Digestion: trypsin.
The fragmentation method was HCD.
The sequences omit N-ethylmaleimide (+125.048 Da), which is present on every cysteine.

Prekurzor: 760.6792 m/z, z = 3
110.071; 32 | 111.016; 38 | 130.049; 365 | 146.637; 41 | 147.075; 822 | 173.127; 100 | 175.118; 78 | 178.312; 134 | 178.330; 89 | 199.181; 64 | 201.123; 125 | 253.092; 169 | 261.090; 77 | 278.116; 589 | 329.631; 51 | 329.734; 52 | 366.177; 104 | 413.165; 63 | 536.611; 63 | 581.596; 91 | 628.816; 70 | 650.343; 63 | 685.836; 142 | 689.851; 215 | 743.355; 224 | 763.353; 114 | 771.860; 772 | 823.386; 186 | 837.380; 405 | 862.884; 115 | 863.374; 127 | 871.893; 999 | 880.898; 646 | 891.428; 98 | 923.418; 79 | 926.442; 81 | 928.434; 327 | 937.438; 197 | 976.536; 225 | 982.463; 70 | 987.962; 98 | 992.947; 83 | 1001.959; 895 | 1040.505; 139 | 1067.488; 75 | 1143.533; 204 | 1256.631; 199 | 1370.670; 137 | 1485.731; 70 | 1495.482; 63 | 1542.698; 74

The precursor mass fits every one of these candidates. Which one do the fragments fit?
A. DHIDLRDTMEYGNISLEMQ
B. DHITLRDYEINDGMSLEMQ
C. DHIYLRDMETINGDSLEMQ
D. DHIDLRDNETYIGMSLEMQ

Answer: B
Number of matched b and y ions: 10 for A, 17 for B, 9 for C and 12 for D.

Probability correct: 0.99
Peak assignments:
110.071  Imm-H
130.049  y1-17
147.075  y1
173.127  internal SL-28
201.123  internal SL
253.092  b2
261.090  y2-17
278.116  y2
366.177  b3
628.816  b10^2
685.836  b11^2
743.355  b12^2
763.353  b13-17^2
771.860  b13^2
837.380  b14^2
871.893  b15-18^2
880.898  b15^2
928.434  b16-18^2
937.438  b16^2
992.947  b17-18^2
1001.959  b17^2
1067.488  b18^2
1143.533  b9
1256.631  b10
1370.670  b11
1542.698  b13